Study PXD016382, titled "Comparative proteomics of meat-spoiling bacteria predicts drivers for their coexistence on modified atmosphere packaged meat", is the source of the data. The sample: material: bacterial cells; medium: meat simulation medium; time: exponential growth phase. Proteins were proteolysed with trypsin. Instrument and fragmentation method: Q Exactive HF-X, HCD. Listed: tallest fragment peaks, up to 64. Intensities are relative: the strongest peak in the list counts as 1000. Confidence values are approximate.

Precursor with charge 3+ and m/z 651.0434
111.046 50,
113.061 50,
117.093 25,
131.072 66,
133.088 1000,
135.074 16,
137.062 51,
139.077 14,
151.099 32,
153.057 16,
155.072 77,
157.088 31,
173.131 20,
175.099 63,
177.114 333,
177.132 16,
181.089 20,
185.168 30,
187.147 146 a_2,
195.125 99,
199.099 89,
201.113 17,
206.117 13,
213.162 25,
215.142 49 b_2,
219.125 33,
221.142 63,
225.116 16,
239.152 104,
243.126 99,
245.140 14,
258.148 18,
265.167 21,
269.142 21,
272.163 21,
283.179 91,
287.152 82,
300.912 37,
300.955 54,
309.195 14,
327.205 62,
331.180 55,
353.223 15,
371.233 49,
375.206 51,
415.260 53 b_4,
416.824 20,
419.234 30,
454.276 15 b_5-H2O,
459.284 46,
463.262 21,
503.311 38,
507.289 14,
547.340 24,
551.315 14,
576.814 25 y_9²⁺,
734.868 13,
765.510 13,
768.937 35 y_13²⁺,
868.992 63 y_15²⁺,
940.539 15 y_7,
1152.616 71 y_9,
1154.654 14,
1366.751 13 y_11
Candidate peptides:
  TLSLGLTIPDKFYDLVR, 0.90
PTMs: none
Formula: C91H147N21O26
Calculated monoisotopic mass: 1950.0826 Da
Precursor error: +13.2 ppm
Share of listed intensity explained: 13%
Residues the ladder does not order: T1-L2, S3-L4, G5-L6, T7-I8, P9-D10, K11-R17